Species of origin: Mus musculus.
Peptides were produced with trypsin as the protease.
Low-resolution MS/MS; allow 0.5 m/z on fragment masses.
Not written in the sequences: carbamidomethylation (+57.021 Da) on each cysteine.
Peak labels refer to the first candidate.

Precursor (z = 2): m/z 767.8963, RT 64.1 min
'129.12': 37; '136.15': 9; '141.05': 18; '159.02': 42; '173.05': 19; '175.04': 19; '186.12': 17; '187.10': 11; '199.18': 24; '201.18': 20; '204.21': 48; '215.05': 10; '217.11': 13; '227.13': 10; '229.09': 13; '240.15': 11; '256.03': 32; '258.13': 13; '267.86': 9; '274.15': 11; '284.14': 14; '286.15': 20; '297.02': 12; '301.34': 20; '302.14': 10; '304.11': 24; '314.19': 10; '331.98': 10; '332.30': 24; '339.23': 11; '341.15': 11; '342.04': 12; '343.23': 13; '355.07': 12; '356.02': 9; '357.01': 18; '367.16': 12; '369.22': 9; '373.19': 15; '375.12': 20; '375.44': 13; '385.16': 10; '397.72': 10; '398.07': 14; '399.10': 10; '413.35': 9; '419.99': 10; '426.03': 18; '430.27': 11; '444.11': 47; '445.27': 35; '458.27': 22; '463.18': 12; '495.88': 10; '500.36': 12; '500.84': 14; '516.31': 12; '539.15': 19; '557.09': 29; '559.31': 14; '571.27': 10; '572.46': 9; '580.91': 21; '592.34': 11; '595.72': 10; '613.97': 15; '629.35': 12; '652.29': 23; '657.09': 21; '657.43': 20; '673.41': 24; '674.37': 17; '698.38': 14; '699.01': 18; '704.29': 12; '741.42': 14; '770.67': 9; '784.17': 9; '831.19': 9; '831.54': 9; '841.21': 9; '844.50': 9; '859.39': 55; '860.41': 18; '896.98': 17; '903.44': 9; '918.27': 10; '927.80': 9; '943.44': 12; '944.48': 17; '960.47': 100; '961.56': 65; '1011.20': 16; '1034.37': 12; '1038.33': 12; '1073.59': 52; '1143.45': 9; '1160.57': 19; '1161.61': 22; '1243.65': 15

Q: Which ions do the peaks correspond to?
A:
- 204.21: y2 +GK
- 332.30: y3 +K
- 559.31: y5 +NL
- 673.41: y6 +N
- 859.39: y7 +W
- 430.27: y7^2
- 960.47: y8 +T
- 1073.59: y9 +I
- 1160.57: y10 +S
- 580.91: y10^2
- 274.15: b3 +ASD
- 375.12: b4 +T
- 129.12: y1-H2O
- 186.12: y2-H2O
- 314.19: y3-H2O
- 943.44: y8-NH3
- 1243.65: y11-H2O
- 141.05: b2-H2O
- 256.03: b3-H2O
- 444.11: b5-H2O
- 860.41: y7 M+1
- 961.56: y8 M+1

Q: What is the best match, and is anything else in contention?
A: ASDTSITWNNLKGK (prob. 99%)

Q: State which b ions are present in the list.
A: b3 and b4.

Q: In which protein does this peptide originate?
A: Serotransferrin (Tf, Q921I1), residues 456 to 469 (shared; other genes: 1).

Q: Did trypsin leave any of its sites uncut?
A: 1 missed, following K12.